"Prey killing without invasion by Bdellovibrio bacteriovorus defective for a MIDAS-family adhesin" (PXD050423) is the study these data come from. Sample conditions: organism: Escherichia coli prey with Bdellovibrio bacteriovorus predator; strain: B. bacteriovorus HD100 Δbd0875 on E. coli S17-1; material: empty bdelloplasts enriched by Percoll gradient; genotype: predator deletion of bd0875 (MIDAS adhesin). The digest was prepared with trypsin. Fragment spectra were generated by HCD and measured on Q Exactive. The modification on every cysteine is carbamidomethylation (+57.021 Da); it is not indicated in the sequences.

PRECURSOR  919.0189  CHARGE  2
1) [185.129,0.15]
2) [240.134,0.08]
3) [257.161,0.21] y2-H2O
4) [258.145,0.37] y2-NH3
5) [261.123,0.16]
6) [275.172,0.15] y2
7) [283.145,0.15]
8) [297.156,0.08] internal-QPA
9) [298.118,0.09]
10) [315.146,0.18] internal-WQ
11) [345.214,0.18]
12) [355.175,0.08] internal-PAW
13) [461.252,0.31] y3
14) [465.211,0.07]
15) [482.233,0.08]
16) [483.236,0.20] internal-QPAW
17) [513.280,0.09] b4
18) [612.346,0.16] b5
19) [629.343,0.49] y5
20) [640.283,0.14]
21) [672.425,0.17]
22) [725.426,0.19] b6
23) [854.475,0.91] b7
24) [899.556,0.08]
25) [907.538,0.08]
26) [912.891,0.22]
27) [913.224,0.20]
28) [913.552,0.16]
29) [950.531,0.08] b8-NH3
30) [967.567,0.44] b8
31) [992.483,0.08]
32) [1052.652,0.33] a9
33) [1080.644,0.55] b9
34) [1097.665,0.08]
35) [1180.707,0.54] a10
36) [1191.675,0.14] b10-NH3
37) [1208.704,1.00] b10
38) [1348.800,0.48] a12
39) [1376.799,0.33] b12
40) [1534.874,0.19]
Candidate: RLNEVIELLQPAWQK
How sure: confident, 99%
Error: -1.4 ppm; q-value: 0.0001; Order not shown by the fragments: R1-E4, P11-A12, Q14-K15